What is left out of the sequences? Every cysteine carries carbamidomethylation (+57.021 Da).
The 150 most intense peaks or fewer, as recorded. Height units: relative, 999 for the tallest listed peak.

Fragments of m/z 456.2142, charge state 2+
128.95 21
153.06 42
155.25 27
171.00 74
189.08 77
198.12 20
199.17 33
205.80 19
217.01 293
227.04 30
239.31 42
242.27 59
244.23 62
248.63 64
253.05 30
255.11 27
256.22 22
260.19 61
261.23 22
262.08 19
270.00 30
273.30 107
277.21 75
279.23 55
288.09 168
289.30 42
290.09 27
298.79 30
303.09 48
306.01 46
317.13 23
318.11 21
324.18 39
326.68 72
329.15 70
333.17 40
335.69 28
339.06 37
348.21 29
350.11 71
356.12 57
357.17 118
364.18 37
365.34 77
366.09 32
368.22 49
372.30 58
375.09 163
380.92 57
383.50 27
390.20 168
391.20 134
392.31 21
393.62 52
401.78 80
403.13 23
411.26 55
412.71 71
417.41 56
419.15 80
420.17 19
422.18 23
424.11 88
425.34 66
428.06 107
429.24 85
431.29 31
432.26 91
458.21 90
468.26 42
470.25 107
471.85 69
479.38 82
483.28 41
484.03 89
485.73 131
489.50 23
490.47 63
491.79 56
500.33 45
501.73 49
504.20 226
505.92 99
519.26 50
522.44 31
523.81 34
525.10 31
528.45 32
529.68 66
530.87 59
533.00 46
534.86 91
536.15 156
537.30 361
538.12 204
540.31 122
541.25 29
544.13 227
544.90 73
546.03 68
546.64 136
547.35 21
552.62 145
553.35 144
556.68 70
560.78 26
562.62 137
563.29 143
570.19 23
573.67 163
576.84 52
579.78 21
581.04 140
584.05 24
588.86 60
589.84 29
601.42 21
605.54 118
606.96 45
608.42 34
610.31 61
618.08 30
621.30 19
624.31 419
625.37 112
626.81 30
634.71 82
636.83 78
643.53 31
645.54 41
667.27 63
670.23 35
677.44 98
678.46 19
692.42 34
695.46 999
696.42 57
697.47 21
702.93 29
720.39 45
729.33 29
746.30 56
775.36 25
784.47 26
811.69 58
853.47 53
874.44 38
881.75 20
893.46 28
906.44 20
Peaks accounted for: 189.08 -> a2 | 217.01 -> b2 | 288.09 -> b3 | 357.17 -> b4-H2O | 375.09 -> b4 | 390.20 -> y3 | 504.20 -> b5-H2O | 519.26 -> y4-H2O | 537.30 -> y4 | 624.31 -> y5 | 625.37 -> y5 M+1 | 695.46 -> y6 | 696.42 -> y6 M+1
ID: TDASFTNR (0.99)
Elemental formula: C37H58N12O15
Monoisotopic mass: 910.4145 Da
Bond coverage: 4 of 7
Neutral mass: 910.414 Da
Cleavage: one end was not made by the enzyme
Order taken from the database: T1-D2, T6-R8

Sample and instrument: Derived from Homo sapiens. Plasma immunodepleted of 14 abundant proteins (MARS-14), acetone precipitated, S-Trap trypsin digestion; nanoLC (125 min gradient, C18) on Orbitrap Elite, label-free quantification with MaxQuant. Recorded for this sample: material: blood plasma, immunodepleted of 14 abundant proteins. Proteins were subjected to digestion with trypsin. The instrument in this experiment was LTQ Orbitrap Elite; ions were fragmented by CID. Fragment masses are of low resolution, good to about 0.5 m/z.